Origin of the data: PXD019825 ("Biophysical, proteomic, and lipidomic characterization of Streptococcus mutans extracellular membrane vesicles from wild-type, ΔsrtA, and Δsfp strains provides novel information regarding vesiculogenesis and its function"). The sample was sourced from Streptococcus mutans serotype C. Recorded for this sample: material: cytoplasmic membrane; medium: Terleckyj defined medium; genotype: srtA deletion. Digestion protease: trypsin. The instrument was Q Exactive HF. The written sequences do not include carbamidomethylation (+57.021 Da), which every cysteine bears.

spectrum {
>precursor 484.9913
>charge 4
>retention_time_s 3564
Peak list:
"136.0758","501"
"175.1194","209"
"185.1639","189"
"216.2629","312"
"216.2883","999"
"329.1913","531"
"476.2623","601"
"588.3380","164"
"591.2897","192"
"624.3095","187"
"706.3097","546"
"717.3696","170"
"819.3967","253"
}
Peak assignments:
y4: 476.26
y6: 706.31
y3: 329.19
imm Y: 136.08
y7: 819.40
y1: 175.12
y5: 591.29
Best hit: EANKPYSGTAVIDDFGPR [90%]
Mods: none
Calculated monoisotopic mass: 1935.9327 Da
Precursor mass error: +1.8 ppm
Matched intensity: 58%
Protein match: Phosphopentomutase (deoB, Q8DTU0)
Location: 134-151
Organism: Streptococcus mutans
Neutral mass: 1935.936 Da